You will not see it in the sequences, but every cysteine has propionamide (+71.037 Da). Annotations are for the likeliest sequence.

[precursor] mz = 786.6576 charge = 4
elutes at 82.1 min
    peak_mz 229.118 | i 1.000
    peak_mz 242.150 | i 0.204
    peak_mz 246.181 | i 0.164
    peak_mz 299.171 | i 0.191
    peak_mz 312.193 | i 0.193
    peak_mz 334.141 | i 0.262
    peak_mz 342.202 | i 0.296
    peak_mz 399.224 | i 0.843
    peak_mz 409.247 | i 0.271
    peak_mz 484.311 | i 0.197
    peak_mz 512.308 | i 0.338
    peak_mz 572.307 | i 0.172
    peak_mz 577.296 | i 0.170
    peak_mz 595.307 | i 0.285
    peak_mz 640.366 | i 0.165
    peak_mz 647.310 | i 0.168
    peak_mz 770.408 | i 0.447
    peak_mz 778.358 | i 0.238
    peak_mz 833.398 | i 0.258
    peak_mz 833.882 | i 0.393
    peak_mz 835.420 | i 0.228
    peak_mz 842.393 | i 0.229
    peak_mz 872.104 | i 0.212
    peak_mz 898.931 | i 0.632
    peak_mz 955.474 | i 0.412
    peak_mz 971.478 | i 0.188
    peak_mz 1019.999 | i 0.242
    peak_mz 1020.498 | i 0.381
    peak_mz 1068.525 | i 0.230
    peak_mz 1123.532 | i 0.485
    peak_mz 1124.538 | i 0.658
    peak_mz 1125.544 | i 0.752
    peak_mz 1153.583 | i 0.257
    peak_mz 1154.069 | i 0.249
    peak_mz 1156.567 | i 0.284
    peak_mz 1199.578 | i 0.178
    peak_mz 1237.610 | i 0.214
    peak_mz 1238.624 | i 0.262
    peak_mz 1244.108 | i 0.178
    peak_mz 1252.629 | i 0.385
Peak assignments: 246.18: y2 +VK, 409.25: y3 +Y, 572.31: y4 +Y, 770.41: y6 +PT, 971.48: y8 +SN, 1156.57: y10 +GQ, 647.31: y11^2 +H, 778.36: y13^2 +FD, 842.39: y14^2 +Q, 898.93: y15^2 +L, 955.47: y16^2 +L, 1020.00: y17^2 +E, 1153.58: y20^2 +GPL, 1252.63: y22^2 +PT, 835.42: y22^3, 229.12: b2 +DL, 342.20: b3 +L, 399.22: b4 +G, 512.31: b5 +I, 640.37: b6 +Q, 833.88: y14-17^2, 1244.11: y22-17^2, 484.31: a5, 242.15: internal-IQ, 299.17: internal-GIQ, 595.31: internal-PTGPLE, 1020.50: y17^2+i
Possible identities:
  DLLGIQPTGPLELLQFDHGQSNPTYYVK 99%
Elemental formula: C144H219N35O44; Calculated monoisotopic mass: 3142.5975 Da; Error: +1.2 ppm; Intensity explained: 68%; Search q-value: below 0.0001; From protein: Acyl-CoA dehydrogenase family member 10 (LOC511425, A0AAA9TJ26); Species: Bos taurus; Measured neutral mass: 3142.601 Da; Residues whose order the peaks leave open: D1-L2, P7-T8, G9-L11, F16-D17, G19-Q20, S21-N22, P23-T24, V27-K28

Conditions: Origin (species): Bos taurus. Experimental condition: strain: German Holstein; material: kidney cortex and medulla; medium: total mixed ration, 15% crude protein. The digesting enzyme was trypsin. Measurements were performed with Q Exactive HF as the instrument.